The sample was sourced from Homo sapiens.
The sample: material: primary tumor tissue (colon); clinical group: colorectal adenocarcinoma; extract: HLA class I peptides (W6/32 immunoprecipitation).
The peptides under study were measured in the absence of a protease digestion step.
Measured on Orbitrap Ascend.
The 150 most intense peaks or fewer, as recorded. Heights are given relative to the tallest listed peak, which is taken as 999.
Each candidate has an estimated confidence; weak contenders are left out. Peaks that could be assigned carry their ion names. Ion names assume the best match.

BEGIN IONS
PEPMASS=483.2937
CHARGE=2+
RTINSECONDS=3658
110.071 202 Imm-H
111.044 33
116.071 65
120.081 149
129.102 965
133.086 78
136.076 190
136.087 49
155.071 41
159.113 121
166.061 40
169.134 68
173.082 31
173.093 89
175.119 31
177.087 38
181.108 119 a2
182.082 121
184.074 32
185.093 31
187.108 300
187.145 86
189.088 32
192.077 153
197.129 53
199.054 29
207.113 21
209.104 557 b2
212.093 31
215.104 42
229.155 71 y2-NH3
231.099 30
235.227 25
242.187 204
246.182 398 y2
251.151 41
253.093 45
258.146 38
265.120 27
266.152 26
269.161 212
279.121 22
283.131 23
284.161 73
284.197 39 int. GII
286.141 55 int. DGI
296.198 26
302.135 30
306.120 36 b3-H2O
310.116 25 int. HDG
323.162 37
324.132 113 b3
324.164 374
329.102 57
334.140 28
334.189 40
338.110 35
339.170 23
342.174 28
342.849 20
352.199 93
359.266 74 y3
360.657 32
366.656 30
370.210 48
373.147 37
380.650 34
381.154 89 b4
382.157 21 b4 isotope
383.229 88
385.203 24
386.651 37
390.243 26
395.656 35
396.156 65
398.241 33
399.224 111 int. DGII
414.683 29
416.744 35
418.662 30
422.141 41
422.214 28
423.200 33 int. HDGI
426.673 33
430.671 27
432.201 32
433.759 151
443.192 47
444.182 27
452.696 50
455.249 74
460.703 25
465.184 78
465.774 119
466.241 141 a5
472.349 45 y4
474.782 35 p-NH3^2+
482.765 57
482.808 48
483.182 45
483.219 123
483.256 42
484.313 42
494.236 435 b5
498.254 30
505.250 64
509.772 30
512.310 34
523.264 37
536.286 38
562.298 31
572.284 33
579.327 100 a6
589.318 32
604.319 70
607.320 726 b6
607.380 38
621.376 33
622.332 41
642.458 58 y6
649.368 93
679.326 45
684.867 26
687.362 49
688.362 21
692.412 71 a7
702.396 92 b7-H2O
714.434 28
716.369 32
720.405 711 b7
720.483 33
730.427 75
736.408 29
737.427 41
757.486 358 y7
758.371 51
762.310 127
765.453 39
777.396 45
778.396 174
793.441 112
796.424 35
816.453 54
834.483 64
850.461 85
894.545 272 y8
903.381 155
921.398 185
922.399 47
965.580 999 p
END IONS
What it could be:
1. AHDGIILKV, 99%
Formula: C44H76N12O12; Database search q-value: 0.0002; From protein: Intraflagellar transport protein 80 homolog (IFT80, Q9P2H3); Location: 186-194; Observed mass: 964.573 Da; Order taken from the database: K8-V9